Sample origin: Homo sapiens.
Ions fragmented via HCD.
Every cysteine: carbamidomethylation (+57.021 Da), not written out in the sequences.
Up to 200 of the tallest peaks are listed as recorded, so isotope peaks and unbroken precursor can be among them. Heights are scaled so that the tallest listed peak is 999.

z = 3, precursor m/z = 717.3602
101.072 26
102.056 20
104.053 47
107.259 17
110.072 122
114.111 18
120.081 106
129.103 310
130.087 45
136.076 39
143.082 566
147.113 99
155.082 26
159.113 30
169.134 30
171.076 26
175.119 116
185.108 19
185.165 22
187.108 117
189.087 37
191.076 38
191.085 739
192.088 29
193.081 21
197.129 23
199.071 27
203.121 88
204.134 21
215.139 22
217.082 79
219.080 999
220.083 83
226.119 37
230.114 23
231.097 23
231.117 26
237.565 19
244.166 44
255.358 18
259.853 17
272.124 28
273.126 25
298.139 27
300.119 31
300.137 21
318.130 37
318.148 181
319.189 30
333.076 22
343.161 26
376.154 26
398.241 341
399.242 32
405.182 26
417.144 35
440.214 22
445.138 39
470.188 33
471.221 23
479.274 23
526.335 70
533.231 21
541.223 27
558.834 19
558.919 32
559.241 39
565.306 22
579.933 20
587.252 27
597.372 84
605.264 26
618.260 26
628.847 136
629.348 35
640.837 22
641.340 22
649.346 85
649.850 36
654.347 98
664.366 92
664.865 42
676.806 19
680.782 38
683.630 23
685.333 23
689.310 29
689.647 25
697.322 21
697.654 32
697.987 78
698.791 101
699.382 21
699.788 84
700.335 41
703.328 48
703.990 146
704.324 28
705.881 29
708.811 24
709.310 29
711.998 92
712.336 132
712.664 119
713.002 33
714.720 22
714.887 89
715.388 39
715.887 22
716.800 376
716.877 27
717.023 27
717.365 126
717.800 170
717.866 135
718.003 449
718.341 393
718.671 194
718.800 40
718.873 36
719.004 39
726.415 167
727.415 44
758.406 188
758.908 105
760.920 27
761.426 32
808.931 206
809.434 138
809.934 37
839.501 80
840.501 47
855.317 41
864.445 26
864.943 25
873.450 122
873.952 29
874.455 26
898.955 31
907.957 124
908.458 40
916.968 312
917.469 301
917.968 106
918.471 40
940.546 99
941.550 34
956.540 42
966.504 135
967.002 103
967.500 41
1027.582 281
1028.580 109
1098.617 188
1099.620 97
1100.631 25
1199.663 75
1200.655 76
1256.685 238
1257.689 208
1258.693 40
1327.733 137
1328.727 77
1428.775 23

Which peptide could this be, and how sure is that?
SMVSETSTAGTASTLEAKPGPK
ID confidence: 99%

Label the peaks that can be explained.
219.08 b2 | 191.09 a2 | 398.24 y4 | 916.97 y19^2 | 129.10 y1-H2O | 917.47 y19^2+i | 1027.58 y10 | 1256.69 y13 | 1257.69 y13+i | 808.93 y17^2 | 758.41 y16^2 | 1098.62 y11 | 318.15 b3 | 726.42 y7 | 809.43 y17^2+i | 1327.73 y14 | 628.85 y13^2 | 966.50 y20^2 | 717.37 precursor^3 | 907.96 y19-H2O^2 | 873.45 y18^2 | 187.11 int. VS | 1028.58 y10+i | 917.97 y19^2+2i | 758.91 y16^2+i | 967.00 y20^2+i | 940.55 y9 | 147.11 y1 | 1099.62 y11+i | 664.37 y14^2 | 714.89 y15^2 | 203.12 int. MV-CO | 597.37 y6 | 220.08 b2+i | 839.50 y8 | 217.08 int. SE | 1328.73 y14+i | 1199.66 y12 | 526.34 y5 | 840.50 y8+i | 104.05 immonium M | 130.09 y1-NH3 | 727.42 y7+i | 244.17 y2 | 664.87 y14^2+i | 967.50 y20^2+2i | 908.46 y19-H2O^2+i | 918.47 y19^2+3i | 1258.69 y13+2i | 715.39 y15^2+i | 189.09 int. TS | 318.13 int. SET | 809.93 y17^2+2i | 629.35 y13^2+i | 941.55 y9+i | 399.24 y4+i | 300.12 int. SET-H2O | 159.11 int. VS-CO | 705.88 y15-H2O^2 | 192.09 a2+i | 873.95 y18^2+i | 199.07 int. SE-H2O | 405.18 b4 | 171.08 int. TS-H2O | 231.12 int. MV | 155.08 int. PG | 874.46 y18^2+2i | 864.45 y18-H2O^2 | 864.94 y18-H2O^2+i | 1100.63 y11+2i | 230.11 int. TAG | 197.13 int. TL-H2O | 231.10 int. ET | 1428.78 y15 | 215.14 int. TL | 715.89 y15^2+2i | 300.14 b3-H2O | 102.06 immonium E

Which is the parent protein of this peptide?
Pleckstrin homology domain-containing family A member 7 (PLEKHA7, Q6IQ23), residues 118 to 139.